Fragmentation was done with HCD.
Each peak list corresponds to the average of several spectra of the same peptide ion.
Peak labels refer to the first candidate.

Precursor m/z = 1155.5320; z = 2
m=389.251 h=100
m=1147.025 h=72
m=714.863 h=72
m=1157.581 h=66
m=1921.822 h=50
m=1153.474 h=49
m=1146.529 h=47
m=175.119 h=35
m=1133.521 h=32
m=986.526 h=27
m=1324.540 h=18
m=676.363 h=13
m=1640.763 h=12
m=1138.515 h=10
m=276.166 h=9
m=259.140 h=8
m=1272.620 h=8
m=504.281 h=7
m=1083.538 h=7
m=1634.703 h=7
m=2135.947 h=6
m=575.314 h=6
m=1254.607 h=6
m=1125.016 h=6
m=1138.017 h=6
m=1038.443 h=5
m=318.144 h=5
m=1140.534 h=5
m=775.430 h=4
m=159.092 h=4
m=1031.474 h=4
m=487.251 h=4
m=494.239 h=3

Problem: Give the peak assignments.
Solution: 175.119 = y1 +R, 276.166 = y2 +T, 389.251 = y3 +I, 504.281 = y4 +D, 575.314 = y5 +A, 676.363 = y6 +T, 775.430 = y7 +V, 986.526 = y9 +PN, 1157.581 = y11 +GN, 1272.620 = y12 +D, 714.863 = y13++ +R, 1031.474 = y19++, 1038.443 = b9, 1153.474 = b10 +D, 1324.540 = b12 +GN, 1634.703 = b15 +PNV, 1921.822 = b18 +TAD, 2135.947 = b20 +IT, 259.140 = y2-NH3, 487.251 = y4-NH3, 1083.538 = y10-NH3, 1254.607 = y12-H2O, 1640.763 = y16-NH3, 318.144 = b3-H2O, 1146.529 = p-H2O++, 1147.025 = p-NH3++, 159.092 = immonium W

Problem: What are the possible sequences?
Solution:
- FTSWMGGDRDGNPNVTADITR | 0.99